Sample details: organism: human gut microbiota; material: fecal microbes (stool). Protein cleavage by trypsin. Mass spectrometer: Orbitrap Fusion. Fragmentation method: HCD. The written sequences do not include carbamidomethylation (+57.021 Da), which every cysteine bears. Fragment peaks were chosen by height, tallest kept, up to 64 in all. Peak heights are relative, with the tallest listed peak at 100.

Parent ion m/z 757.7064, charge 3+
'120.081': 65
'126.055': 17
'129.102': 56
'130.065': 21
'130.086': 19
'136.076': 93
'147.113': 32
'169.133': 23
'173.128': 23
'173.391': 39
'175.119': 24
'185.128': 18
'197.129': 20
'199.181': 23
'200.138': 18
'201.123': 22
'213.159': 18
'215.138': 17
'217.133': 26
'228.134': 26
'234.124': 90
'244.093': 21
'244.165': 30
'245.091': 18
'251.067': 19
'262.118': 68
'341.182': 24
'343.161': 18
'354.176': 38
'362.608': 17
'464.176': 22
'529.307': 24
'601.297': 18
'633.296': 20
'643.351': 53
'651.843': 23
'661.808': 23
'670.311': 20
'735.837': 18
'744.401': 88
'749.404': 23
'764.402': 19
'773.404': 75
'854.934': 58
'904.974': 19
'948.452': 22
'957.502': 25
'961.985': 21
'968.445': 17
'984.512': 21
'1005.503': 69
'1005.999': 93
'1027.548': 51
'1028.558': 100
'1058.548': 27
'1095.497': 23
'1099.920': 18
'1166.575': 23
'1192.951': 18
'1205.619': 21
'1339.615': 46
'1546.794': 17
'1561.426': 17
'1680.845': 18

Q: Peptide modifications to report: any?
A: Negative.

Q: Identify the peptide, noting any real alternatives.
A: NFSDVYPDKFTNVTNGVTPR
Estimated probability: 99%
Lower-ranked matches: none close

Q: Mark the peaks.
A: 1005.999: y18(2+) iso1 | 136.076: Imm-Y | 234.124: a2 | 744.401: y7 | 773.404: y14(2+) | 1005.503: y18(2+) | 262.118: b2 | 120.081: Imm-F | 854.934: y15(2+) | 643.351: y6 | 1058.548: y10 | 228.134: y4-NH3(2+) | 957.502: y9 | 529.307: y5 | 341.182: PDK internal | 175.119: y1 | 173.128: VT-CO internal | 464.176: b4 | 201.123: VT internal | 961.985: y17(2+) | 1205.619: y11 | 764.402: y14-H2O(2+) | 245.091: b2-NH3

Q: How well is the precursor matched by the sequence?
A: Calculation gives m/z 757.7062, hence an error of +0.3 ppm.

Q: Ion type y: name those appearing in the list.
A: y1, y5, y6, y7, y9, y10, y11, y14, y15, y17 and y18.

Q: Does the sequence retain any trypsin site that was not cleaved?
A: 1: after K9.

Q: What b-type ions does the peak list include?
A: b2 and b4.